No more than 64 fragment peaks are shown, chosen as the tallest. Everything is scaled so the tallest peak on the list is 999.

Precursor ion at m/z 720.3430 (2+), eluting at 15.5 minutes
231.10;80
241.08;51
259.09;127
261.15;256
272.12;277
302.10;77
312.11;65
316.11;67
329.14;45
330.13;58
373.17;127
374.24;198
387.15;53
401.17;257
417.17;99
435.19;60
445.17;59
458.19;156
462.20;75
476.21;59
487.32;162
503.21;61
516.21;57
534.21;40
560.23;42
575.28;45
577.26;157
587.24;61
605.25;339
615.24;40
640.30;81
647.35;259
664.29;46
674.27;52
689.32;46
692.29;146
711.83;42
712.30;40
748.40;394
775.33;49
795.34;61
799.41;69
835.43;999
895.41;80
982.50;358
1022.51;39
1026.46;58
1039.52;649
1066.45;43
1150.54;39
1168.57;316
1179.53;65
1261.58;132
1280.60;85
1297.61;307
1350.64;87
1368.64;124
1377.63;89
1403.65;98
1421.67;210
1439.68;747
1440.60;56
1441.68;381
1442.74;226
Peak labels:
m/z 261.15: y2 +NK
m/z 374.24: y3 +I
m/z 487.32: y4 +L
m/z 647.35: y5 +C(cam)
m/z 748.40: y6 +T
m/z 835.43: y7 +S
m/z 982.50: y8 +F
m/z 1039.52: y9 +G
m/z 1168.57: y10 +E
m/z 1297.61: y11 +E
m/z 1368.64: y12 +A
m/z 272.12: b3 +AAE
m/z 401.17: b4 +E
m/z 458.19: b5 +G
m/z 605.25: b6 +F
m/z 692.29: b7 +S
m/z 1066.45: b10 +TC(cam)L
m/z 1179.53: b11 +I
m/z 1022.51: y9-NH3
m/z 1150.54: y10-H2O
m/z 1280.60: y11-NH3
m/z 640.30: y11-H2O^2
m/z 1350.64: y12-H2O
m/z 587.24: b6-H2O
m/z 674.27: b7-H2O
m/z 775.33: b8-H2O
m/z 373.17: a4
m/z 577.26: a6
m/z 664.29: a7
m/z 711.83: precursor-NH3^2
m/z 1439.68: precursor
m/z 231.10: int. EE-CO
m/z 259.09: int. EE
m/z 316.11: int. EEG
m/z 330.13: int. AEE
m/z 387.15: int. AEEG
m/z 462.20: int. STC(cam)L
Rank 1: AAEEGFSTC(cam)LINK
Confidence in the match: 99%
Other possibilities: n/a
Molecular formula: C61H98N16O22S
Mass error: -3.3 ppm
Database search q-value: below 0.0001
Source protein: Methylmalonyl-CoA mutase (Amuc_1984, B2UNS9)
Protein's organism: Akkermansia muciniphila
Residues the ladder does not order: N12-K13

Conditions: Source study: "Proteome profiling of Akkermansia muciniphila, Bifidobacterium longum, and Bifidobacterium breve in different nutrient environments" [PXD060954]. Sample: Akkermansia muciniphila ATCC BAA-835. Conditions of this sample: strain: ATCC BAA-835; treatment: monoculture; medium: BHI base medium; material: cell pellet; time: 24 h. Proteins were digested with trypsin. Instrument | timsTOF Pro.